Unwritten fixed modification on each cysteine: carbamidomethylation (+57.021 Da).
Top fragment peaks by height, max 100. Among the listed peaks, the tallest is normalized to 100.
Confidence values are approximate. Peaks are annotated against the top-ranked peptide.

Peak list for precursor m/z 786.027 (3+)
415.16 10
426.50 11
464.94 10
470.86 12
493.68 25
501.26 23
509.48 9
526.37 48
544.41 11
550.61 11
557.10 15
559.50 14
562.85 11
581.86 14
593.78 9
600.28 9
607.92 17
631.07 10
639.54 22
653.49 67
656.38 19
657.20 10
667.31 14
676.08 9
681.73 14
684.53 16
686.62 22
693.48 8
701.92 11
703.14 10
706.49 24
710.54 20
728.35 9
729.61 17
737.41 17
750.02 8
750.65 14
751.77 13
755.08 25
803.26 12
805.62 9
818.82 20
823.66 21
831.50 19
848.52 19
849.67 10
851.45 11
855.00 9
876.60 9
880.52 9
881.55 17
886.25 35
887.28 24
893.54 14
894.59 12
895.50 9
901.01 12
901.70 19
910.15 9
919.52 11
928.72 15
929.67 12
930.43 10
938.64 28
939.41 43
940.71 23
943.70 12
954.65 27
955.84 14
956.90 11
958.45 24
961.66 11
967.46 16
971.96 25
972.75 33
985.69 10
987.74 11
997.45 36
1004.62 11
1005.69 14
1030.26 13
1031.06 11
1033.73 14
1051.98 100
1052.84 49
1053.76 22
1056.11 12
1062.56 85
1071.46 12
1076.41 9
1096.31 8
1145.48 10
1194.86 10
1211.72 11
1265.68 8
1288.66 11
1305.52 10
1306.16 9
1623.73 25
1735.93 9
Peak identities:
501.26	b4
526.37	y9 2+
653.49	b10 2+
686.62	y11 2+
701.92	b11 2+
710.54	y6
750.65	b12 2+
755.08	y12 2+
848.52	b7
849.67	b7 M+1
855.00	y14 2+
928.72	y15 2+
954.65	y8
955.84	y8 M+1
985.69	b8
997.45	y16 2+
1004.62	b16 2+
1145.48	b9
1211.72	y10
1305.52	b10
Proposed sequence: FSEHFSIHCCPPFTFLN[Deamidated]SK
Probability correct: 0.90
Modified residues: deamidation on N17 | Formula: C108H150N26O30S2 | Explained intensity: 23% | Bond coverage: 11 of 18 | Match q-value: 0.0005 | Source protein: Myelin-associated oligodendrocyte basic protein (MOBP, Q3ZC17) | Location: 18-36 | Taxon: Bos taurus | Precursor neutral mass: 2355.059 Da

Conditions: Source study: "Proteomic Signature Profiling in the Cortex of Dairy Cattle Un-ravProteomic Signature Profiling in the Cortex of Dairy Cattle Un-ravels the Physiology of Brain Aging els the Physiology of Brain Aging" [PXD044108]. The origin of the sample is Bos taurus. Sample conditions: material: brain cortex; health: healthy; treatment: aged (16-24 years). Proteins were proteolysed with trypsin. The measurements used LTQ Orbitrap as the mass spectrometer and CID for fragmentation. Expect fragment mass errors of up to 0.5 m/z.